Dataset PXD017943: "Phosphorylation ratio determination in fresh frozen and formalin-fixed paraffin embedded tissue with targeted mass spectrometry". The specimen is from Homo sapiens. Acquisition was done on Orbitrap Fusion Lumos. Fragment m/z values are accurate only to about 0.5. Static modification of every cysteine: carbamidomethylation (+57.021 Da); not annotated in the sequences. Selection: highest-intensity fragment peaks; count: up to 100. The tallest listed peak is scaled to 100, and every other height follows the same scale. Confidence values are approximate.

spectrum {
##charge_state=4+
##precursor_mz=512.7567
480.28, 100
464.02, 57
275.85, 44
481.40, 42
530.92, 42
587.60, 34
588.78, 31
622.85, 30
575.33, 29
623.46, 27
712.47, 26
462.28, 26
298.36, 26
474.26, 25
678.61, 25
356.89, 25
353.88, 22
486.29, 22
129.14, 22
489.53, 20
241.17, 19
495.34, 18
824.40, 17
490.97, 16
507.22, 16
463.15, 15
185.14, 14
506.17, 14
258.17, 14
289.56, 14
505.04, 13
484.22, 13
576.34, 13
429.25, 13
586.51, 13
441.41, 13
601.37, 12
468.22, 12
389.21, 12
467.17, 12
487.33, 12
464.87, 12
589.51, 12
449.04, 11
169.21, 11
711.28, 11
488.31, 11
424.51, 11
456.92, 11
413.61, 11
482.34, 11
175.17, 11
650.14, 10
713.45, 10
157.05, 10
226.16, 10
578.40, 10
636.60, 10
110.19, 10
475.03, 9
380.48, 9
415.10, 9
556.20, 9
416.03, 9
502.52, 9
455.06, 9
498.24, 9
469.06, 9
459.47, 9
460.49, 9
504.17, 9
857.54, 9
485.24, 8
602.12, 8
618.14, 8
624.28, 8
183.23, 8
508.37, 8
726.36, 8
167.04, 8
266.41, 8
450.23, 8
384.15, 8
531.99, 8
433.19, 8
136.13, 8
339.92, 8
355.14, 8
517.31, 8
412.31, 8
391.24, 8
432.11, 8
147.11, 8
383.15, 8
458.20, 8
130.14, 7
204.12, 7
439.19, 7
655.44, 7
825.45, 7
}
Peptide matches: {"TRPGS[Phospho]PQALGGPHGPAPATAK": 0.95}
Theoretical neutral mass: 2047.0000 Da | Matched intensity: 16% | From protein: Caskin-1 (CASKIN1, Q8WXD9) | Residues: 783-803 | Species: Homo sapiens | Residues the ladder does not order: T1-R2, S5-Q7, G10-H13, P15-A20
Fragment ions:
530.92	y_12++
587.60	y_13++
622.85	y_14++
712.47	y_8+
353.88	b_7-H3PO4++
241.17	b_2-NH3+ or b_5-H3PO4++
258.17	b_2+
713.45	y_8+ isotope
110.19	immonium H
355.14	b_3+
412.31	b_4+
147.11	y_1+
655.44	y_7+